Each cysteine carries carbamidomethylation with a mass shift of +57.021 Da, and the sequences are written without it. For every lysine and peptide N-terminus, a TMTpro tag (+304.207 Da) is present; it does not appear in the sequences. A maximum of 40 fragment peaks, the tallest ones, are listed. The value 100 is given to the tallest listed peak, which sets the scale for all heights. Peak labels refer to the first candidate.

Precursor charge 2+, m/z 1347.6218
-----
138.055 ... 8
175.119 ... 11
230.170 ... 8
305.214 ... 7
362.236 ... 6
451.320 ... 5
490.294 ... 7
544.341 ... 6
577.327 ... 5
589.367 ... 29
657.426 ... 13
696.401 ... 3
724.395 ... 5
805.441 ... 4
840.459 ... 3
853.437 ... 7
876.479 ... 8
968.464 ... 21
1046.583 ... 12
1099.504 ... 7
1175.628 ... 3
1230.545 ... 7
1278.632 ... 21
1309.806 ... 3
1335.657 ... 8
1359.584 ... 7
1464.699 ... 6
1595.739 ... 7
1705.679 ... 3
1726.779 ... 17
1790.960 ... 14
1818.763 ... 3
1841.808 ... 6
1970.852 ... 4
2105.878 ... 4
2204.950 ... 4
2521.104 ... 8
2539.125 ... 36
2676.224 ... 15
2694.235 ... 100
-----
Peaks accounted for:
175.119,y1
305.214,tag ion
362.236,b1
490.294,b2
577.327,b3
589.367,y5
696.401,a4
724.395,b4
805.441,y7
853.437,b5
876.479,y8
968.464,b6
1046.583,y10
1099.504,b7
1175.628,y11
1230.545,b8
1335.657,y12
1359.584,b9
1464.699,y13
1595.739,y14
1705.679,b12
1726.779,y15
1818.763,b13
1841.808,y16
1970.852,y17
2105.878,b16
2204.950,y19
2694.235,prec
Candidate: GQSFEDMMECEGIATDSTLLR (prob. 99%)
Modified residues: only the fixed ones
Monoisotopic mass: 2693.2307 Da
Precursor error: -0.6 ppm
Explained intensity: 69%
Bond coverage: 16 of 20
Species: Python bivittatus
Observed mass: 2693.229 Da
Order not fixed by the main ion series: T15-D16, S17-L20

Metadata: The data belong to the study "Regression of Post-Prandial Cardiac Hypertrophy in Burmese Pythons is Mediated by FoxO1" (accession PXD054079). The sample under study is from Python bivittatus. Conditions of this sample: material: heart ventricle tissue; mixed: pooled feeding timepoints (TMT multiplex). Peptides were produced with trypsin as the protease. What were the spectra measured on? Q Exactive HF-X. Processing: isotope clusters collapsed and converted to charge 1; other peaks left as measured.